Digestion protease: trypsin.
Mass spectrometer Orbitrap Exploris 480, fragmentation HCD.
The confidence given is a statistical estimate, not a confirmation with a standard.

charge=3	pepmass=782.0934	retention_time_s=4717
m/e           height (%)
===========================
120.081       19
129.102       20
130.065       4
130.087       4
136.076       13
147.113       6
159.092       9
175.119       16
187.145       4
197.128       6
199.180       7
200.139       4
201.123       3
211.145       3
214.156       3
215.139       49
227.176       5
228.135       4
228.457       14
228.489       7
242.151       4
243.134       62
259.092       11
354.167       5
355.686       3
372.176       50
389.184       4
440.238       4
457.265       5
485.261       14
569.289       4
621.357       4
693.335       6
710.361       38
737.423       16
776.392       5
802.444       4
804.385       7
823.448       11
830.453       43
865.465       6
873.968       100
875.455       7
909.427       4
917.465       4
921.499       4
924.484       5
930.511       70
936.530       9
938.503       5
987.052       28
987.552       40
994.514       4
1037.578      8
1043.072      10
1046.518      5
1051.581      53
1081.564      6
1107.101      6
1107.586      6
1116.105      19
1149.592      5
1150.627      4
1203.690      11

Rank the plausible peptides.
IEELLSGENRGPILLPYQFR
P(correct): 0.99

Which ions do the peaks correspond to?
175.119 (y1), 710.361 (y5), 355.686 (y5(2+)), 823.448 (y6), 936.530 (y7), 1203.690 (y10), 737.423 (y12(2+)), 830.453 (y14(2+)), 873.968 (y15(2+)), 930.511 (y16(2+)), 987.052 (y17(2+)), 1051.581 (y18(2+)), 1116.105 (y19(2+)), 243.134 (b2), 372.176 (b3), 485.261 (b4), 693.335 (y5-NH3), 921.499 (y16-H2O(2+)), 1107.586 (y19-NH3(2+)), 354.167 (b3-H2O), 215.139 (a2), 457.265 (a4), 199.180 (int LL-CO), 201.123 (int LS), 211.145 (int PI), 227.176 (int LL), 259.092 (int EE), 389.184 (int PYQ), 120.081 (imm. F), 136.076 (imm. Y), 987.552 (y17(2+)+i)

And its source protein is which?
Probable ATP-dependent RNA helicase DDX56 (DDX56, Q9NY93), residues 400 to 419.

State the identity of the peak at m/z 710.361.
The peak at m/z 710.361 belongs to y5, i.e. the last 5 residues (PYQFR), charge 1+.

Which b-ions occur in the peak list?
b2, b3 and b4.